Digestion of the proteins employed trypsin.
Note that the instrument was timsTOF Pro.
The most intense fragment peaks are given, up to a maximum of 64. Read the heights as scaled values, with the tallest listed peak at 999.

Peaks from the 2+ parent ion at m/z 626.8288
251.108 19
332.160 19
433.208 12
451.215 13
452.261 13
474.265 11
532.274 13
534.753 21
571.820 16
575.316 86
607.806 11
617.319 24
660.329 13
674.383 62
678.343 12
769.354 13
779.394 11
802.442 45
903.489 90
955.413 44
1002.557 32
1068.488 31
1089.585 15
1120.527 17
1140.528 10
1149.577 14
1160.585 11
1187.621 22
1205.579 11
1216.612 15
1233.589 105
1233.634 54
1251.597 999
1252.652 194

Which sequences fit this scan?
YSVTQVTVEAR
Estimated confidence: 99%

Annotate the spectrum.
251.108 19 b2
332.160 19 b3-H2O
433.208 12 b4-H2O
451.215 13 b4
452.261 13 unknown
474.265 11 y4
532.274 13 unknown
534.753 21 unknown
571.820 16 unknown
575.316 86 y5
607.806 11 unknown
617.319 24 unknown
660.329 13 b6-H2O
674.383 62 y6
678.343 12 b6
769.354 13 unknown
779.394 11 b7
802.442 45 y7
903.489 90 y8
955.413 44 unknown
1002.557 32 y9
1068.488 31 unknown
1089.585 15 y10
1120.527 17 unknown
1140.528 10 unknown
1149.577 14 unknown
1160.585 11 unknown
1187.621 22 unknown
1205.579 11 unknown
1216.612 15 unknown
1233.589 105 unknown
1233.634 54 unknown
1251.597 999 unknown
1252.652 194 prec

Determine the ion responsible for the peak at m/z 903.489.
m/z 903.489 is due to y8, that is, the last 8 residues (TQVTVEAR), charge 1+.

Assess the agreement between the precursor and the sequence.
The error is -2.3 ppm relative to the theoretical m/z of 626.8302.